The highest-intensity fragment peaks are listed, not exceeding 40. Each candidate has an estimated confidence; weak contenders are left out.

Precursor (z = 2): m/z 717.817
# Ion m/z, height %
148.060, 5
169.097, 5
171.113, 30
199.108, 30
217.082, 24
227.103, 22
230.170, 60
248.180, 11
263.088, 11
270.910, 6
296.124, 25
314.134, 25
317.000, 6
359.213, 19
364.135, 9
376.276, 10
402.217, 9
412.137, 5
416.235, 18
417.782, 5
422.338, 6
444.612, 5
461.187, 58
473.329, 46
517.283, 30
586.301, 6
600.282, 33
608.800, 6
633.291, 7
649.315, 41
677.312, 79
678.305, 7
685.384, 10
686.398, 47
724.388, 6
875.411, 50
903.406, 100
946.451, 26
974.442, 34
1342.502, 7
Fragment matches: {"y1": 148.06, "y2": 263.09, "y3": 364.14, "y4": 461.19, "b1": 359.21, "b2": 416.24, "b3": 517.28, "b4": 677.31, "b6": 903.41, "b7": 974.44, "a4": 649.32, "a6": 875.41, "a7": 946.45, "int. PTD-18": 296.12, "int. PTD": 314.13, "intact tag": 230.17}
Candidates:
1. [+229.1629]-EGTC[+57.0215]PEAPTDE (prob. 99%)
PTMs: a TMT 6/10/11-plex tag on the N-terminus and carbamidomethylation on C4 | Chemical formula: C55[13C]4H92N13[15N]O25S | Intensity explained: 63% | Bond coverage: 9 of 10 | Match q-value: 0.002 | Precursor neutral mass: 1433.619 Da | Residues whose order the peaks leave open: P5-E6

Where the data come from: Biological source: Homo sapiens. Conditions of this sample: material: lung tissue; clinical group: never-smoker lung adenocarcinoma without EGFR or ALK alteration; extract: tryptic peptides, high-pH reversed-phase fraction, global proteome; fraction: 13. Digestion of the proteins employed trypsin. How were the spectra acquired? On Q Exactive, using HCD.